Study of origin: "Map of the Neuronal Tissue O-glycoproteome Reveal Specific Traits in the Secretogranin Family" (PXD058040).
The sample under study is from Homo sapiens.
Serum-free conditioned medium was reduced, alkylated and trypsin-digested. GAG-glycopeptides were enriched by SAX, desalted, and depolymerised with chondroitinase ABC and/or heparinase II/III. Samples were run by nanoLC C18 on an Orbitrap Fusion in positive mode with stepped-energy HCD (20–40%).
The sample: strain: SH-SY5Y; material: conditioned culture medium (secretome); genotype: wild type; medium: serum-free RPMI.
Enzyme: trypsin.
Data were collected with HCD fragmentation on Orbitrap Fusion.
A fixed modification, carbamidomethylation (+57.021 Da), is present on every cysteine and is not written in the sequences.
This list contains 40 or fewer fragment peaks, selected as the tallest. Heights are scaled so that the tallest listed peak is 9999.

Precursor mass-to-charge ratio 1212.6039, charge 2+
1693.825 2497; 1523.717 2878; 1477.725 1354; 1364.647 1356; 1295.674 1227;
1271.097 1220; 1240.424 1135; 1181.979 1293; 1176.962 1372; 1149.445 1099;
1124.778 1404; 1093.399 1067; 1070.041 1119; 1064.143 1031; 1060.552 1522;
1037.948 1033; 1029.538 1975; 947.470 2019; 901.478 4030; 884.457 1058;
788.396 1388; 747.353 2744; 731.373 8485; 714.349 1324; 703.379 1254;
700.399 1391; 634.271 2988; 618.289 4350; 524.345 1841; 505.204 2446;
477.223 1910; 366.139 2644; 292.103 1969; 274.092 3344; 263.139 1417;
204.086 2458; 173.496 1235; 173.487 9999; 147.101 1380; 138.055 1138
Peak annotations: 505.20 -> b4+, 618.29 -> b5+, 634.27 -> y6+, 703.38 -> a6+, 714.35 -> b6-NH3+, 731.37 -> b6+, 747.35 -> y7+, 788.40 -> b7+, 884.46 -> b8-NH3+, 901.48 -> b8+, 947.47 -> y9+, 1029.54 -> b9+, 1060.55 -> y10+, 1364.65 -> b12+, 1477.73 -> b13+, 1523.72 -> y14+, 1693.83 -> y16+
Best hit: NDFQLIGIQDGYLSLLQDSGEV
P(correct): 0.90
PTMs: none
Chemical formula: C107H166N26O38
Calculated mass: 2423.1856 Da
Precursor mass error: +3.1 ppm
Share of listed intensity explained: 50%
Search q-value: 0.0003
Observed mass: 2423.193 Da
Termini: one end was not made by the enzyme